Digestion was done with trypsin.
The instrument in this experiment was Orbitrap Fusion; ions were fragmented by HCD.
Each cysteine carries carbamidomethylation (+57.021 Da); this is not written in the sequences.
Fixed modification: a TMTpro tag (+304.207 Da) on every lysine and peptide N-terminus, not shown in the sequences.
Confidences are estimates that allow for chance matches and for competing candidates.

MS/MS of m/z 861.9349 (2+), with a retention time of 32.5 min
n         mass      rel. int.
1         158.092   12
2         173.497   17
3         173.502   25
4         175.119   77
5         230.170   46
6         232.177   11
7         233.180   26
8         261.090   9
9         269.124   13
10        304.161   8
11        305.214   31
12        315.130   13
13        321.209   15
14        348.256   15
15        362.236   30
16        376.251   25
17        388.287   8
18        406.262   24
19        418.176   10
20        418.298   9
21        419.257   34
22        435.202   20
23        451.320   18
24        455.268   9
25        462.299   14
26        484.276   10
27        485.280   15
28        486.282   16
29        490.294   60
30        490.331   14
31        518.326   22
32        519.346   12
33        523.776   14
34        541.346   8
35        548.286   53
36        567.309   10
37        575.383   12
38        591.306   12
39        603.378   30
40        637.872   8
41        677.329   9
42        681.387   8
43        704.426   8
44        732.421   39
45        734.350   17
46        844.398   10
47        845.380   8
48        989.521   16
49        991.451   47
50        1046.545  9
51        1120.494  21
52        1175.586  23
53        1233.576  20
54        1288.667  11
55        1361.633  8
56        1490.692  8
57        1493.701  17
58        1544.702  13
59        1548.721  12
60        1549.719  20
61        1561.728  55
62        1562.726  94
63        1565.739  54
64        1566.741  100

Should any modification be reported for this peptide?
No, none to report.

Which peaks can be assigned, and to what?
175.119,y1
490.294,b2
548.286,y4
991.451,y8
732.421,b4
305.214,cleaved tag
362.236,b1
603.378,b3
1175.586,b8
1120.494,y9
435.202,y3
1233.576,y10
734.350,y6
989.521,b6
462.299,a2
315.130,int EQG
575.383,a3
158.092,y1-NH3
1288.667,b9
418.176,y3-NH3
844.398,y7-H2O
677.329,y5
1046.545,b7
304.161,y2
845.380,y7-NH3
704.426,a4
1361.633,y11

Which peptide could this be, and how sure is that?
1) GQIEEQGELMER, probability 99%

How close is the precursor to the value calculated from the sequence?
The mass error is -1.5 ppm, as the calculated m/z is 861.9362.

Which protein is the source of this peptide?
Pre-mRNA-processing factor 6 (Prpf6, A1A5S1), residues 716 to 727 (not unique: other genes encoding it, 1).